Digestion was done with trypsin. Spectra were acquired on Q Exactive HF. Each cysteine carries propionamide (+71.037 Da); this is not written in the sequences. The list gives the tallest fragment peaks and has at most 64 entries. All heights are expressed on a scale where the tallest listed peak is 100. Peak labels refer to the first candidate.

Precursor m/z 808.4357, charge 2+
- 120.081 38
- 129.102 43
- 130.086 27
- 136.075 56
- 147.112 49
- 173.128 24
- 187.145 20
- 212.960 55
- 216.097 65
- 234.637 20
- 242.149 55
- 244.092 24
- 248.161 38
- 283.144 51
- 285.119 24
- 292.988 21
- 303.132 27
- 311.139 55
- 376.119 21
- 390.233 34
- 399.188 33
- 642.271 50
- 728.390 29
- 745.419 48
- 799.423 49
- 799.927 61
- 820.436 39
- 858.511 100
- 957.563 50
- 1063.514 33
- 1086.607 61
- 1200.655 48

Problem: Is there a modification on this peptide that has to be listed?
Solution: No, none.

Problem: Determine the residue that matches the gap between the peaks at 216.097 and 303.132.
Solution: Spacing 87.035 -> serine (S), residue mass 87.032.

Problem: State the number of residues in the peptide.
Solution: Number of residues: 15.

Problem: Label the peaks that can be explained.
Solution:
- y1, 147.112
- y2, 248.161
- y4, 390.233
- y7, 745.419
- y8, 858.511
- y9, 957.563
- y10, 1086.607
- y11, 1200.655
- b2, 216.097
- b3, 303.132
- y1-H2O, 129.102
- y1-NH3, 130.086
- y7-NH3, 728.390
- b3-H2O, 285.119
- b4-NH3, 399.188
- b6-NH3, 642.271
- prec-H2O^2, 799.423
- prec-NH3^2, 799.927
- IQ internal, 242.149
- NE internal, 244.092

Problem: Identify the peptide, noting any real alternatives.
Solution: QSSLNEVIQNLAATK (near certain, 99%)

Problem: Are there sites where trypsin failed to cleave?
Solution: The peptide contains none.

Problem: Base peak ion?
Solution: Peak at m/z 858.511, assigned y8: the last 8 residues (IQNLAATK), charge 1+.

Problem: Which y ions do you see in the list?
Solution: y1, y2, y4, y7, y8, y9, y10 and y11.

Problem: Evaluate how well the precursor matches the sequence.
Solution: The mass error is -0.5 ppm, as the calculated m/z is 808.4361.